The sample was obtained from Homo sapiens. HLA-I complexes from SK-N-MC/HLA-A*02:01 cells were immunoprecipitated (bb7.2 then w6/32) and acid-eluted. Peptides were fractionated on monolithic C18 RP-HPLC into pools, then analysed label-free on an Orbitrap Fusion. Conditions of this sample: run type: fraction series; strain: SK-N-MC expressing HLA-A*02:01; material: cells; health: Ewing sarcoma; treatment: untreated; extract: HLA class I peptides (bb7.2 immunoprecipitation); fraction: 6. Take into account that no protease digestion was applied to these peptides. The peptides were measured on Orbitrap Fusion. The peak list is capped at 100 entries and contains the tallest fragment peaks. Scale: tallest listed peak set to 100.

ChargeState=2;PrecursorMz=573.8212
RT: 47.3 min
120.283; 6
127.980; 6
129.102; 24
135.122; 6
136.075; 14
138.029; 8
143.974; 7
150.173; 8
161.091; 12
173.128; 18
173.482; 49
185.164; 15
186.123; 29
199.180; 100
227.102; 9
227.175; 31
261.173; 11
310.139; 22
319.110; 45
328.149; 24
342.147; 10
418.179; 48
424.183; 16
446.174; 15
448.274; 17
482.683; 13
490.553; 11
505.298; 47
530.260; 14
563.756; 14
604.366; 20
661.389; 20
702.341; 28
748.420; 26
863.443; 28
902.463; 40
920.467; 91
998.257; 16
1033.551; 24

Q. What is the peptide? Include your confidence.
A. ILGDSGVGKTSL - 0.99

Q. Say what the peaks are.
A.
* 448.27 = y4
* 505.30 = y5
* 604.37 = y6
* 661.39 = y7
* 748.42 = y8
* 863.44 = y9
* 920.47 = y10
* 1033.55 = y11
* 227.18 = b2
* 902.46 = y10-H2O
* 199.18 = a2
* 186.12 = int(GK)

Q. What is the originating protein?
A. Ras-related protein Rab-7a (RAB7A, P51149), residues 13 to 24.

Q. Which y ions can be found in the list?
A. y4, y5, y6, y7, y8, y9, y10 and y11.

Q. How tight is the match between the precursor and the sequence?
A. Calculated m/z: 573.8219; error: -1.2 ppm.

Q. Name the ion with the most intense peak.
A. It is a2 at m/z 199.180: the first 2 residues (IL), charge 1+, minus CO.